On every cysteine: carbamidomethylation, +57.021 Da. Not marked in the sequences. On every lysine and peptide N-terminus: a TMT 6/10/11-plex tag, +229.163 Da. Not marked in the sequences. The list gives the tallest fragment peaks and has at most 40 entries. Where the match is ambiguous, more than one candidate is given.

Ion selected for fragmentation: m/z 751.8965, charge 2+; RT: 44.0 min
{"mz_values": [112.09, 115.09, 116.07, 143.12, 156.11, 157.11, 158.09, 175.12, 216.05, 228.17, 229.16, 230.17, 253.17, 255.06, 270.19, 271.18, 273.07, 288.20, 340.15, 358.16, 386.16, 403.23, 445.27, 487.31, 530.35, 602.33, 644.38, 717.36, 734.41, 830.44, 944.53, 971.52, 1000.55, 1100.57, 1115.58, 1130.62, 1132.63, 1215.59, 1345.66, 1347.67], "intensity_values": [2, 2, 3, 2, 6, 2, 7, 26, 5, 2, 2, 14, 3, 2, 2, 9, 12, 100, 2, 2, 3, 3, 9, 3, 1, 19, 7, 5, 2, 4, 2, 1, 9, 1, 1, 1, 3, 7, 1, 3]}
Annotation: 112.09 imm R-NH3; 157.11 y1-H2O; 158.09 y1-NH3; 175.12 y1; 230.17 whole tag; 270.19 y2-H2O; 271.18 y2-NH3; 288.20 y2; 340.15 int(EDL-H2O); 358.16 int(EDL); 403.23 y3; 971.52 b6; 1100.57 b7; 1215.59 b8
Match: HVNDLYEDLR, probability 0.90
Modified residues: only the fixed ones
Monoisotopic mass: 1501.7728 Da
Error: +3.8 ppm
Share of listed intensity explained: 62%
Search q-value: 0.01
Neutral mass: 1501.778 Da
Order not shown by the fragments: H1-Y6

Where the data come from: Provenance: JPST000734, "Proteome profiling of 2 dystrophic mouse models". The origin of the sample is Mus musculus. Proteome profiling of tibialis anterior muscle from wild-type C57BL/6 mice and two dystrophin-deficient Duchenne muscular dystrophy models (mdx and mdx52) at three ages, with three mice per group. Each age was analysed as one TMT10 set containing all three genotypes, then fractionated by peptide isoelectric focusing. Sample conditions: strain: C57BL/6 background; material: tibialis anterior muscle; health: mixed: healthy and Duchenne muscular dystrophy models; time: 80 weeks of age; multiplexed genotypes: wild type, mdx, mdx52 (3 mice each); fraction: IEF fraction 07. Digestion of the proteins employed trypsin. The mass spectrometer used was Q Exactive, with HCD as the fragmentation method.